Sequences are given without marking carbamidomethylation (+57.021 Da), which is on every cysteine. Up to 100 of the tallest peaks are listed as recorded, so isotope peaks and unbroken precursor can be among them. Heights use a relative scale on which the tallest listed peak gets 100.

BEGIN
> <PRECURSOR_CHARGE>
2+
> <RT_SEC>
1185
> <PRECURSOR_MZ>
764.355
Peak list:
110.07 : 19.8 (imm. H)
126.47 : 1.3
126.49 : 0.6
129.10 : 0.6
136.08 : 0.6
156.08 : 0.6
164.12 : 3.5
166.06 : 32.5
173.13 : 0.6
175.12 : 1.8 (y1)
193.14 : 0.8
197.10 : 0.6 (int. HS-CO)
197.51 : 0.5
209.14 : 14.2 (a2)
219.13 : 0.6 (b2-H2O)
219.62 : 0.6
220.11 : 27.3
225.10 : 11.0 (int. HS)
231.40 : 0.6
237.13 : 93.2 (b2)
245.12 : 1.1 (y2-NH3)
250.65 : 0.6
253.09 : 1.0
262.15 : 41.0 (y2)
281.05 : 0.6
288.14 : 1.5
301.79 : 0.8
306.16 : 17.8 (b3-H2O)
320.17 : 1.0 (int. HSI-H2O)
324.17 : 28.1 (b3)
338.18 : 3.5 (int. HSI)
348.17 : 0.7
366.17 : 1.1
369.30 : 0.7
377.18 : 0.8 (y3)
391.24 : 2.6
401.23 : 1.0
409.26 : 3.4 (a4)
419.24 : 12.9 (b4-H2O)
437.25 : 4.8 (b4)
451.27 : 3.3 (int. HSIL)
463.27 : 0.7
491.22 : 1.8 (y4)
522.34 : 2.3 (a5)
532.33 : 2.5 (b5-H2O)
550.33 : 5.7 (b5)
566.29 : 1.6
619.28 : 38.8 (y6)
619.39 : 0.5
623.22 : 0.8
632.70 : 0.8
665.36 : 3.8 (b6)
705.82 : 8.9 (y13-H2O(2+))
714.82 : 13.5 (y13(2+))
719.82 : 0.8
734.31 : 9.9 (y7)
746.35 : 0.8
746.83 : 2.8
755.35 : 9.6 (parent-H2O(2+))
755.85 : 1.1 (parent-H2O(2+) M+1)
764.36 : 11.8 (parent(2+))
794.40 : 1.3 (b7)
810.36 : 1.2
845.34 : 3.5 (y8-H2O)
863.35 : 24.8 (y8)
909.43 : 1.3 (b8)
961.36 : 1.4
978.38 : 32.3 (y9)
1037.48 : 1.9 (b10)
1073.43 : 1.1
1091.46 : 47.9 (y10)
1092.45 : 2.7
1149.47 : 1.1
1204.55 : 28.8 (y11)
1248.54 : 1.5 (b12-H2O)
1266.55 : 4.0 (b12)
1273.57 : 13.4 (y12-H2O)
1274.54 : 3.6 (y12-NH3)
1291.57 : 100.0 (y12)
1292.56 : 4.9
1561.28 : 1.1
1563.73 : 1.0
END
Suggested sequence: VHSILDEDGANDSR
Confidence: secure, 99%
Mods: none | Molecular formula: C61H98N20O26 | Calculated mass: 1526.6961 Da | Share of listed intensity explained: 86% | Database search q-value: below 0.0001 | Protein match: Calcium permease (SMACR_04124, A0A8S8ZGD2) | Residues: 176-189 | Neutral mass: 1526.695 Da | Residues the ladder does not order: G9-A10

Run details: Sample origin: Sordaria macrospora. Conditions of this sample: strain: R19027 (wild type); genotype: wild type; genome: PRJNA391581; material: mycelium; time: 7 days; medium: BMM liquid medium; method: trypsin digestion, pH 8. Protein cleavage by trypsin.